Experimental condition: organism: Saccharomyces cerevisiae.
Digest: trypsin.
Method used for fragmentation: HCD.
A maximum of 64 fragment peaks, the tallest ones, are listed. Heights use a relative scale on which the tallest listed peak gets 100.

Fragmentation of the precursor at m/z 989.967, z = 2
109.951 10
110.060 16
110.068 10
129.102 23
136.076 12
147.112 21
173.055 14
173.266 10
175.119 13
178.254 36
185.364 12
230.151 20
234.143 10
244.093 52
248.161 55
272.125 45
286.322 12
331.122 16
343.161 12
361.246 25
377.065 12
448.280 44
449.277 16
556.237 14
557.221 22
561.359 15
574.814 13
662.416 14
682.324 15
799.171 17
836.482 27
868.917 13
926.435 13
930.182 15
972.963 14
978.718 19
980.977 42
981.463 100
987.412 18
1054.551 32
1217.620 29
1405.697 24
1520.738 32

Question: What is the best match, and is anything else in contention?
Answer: {"QDSKDSTYSMSSTLSLTK": 0.99}

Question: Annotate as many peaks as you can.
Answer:
- y1, 147.112
- y2, 248.161
- y3, 361.246
- y4, 448.280
- y5, 561.359
- y6, 662.416
- y8, 836.482
- y10, 1054.551
- y11, 1217.620
- y13, 1405.697
- y14, 1520.738
- b2, 244.093
- b3, 331.122
- y1-H2O, 129.102
- y2-H2O, 230.151
- b5-H2O, 556.237
- b5-NH3, 557.221
- parent-H2O²⁺, 980.977
- parent-NH3²⁺, 981.463
- imm Y, 136.076

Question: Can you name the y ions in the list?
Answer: y1, y2, y3, y4, y5, y6, y8, y10, y11, y13 and y14.

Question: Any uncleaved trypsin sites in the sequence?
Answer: No cut occurred after K4, so the count is 1.

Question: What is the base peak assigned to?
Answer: mz=981.463; ion=parent-NH3²⁺; description=the whole peptide after loss of ammonia